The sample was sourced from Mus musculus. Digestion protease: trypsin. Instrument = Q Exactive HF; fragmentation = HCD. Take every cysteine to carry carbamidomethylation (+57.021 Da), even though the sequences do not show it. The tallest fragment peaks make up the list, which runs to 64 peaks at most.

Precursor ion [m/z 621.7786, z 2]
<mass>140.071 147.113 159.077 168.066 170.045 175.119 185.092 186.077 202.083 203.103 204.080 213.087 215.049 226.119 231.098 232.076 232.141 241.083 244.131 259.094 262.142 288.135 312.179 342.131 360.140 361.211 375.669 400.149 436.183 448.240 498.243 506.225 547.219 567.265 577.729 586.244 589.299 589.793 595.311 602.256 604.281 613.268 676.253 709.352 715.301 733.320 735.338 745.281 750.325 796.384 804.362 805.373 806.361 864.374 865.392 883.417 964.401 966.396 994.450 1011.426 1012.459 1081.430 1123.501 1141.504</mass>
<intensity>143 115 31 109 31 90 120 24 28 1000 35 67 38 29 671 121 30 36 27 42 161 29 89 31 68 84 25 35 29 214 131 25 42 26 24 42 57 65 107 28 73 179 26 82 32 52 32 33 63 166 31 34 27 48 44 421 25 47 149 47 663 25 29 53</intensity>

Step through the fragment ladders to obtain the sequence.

Precursor record: m/z 621.7786 | charge 2+ | neutral mass 1241.543 Da.

y series from the C-terminal end, starting value H2O + H+ (19.018):
y1 147.113: +128.095 = K
y2 262.142: +115.029 = D
y3 361.211: +99.069 = V
y4 448.240: +87.029 = S
y5 595.311: +147.071 = F
y6 709.352: +114.041 = N
y7 796.384: +87.032 = S
y8 883.417: +87.033 = S
y9 1012.459: +129.042 = E
y10 1141.504: +129.045 = E
Last y -> MH+ (whole peptide): 101.05 = T

We read the b series from the N-terminus, starting from a proton (1.007):
b2 231.098: +230.091 = a gap (could be E + T, or M + V, in either order)
b3 360.140: +129.042 = E

Result: TEESSNFSVDK, 1241.541 Da (calculated).

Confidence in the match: very high
Fragment ions:
- y1+, 147.113
- y2+, 262.142
- y3+, 361.211
- y4+, 448.240
- y5+, 595.311
- y6+, 709.352
- y7+, 796.384
- y8+, 883.417
- y9+, 1012.459
- y10+, 1141.504
- b2+, 231.098
- b3+, 360.140
- y2-H2O+, 244.131
- y9-H2O+, 994.450
- y10-H2O+, 1123.501
- b2-H2O+, 213.087
- b3-H2O+, 342.131
- a2+, 203.103
- precursor-NH3++, 613.268
- int. SN, 202.083
- int. EE-H2O, 241.083
- int. EE, 259.094
- int. SSNF, 436.183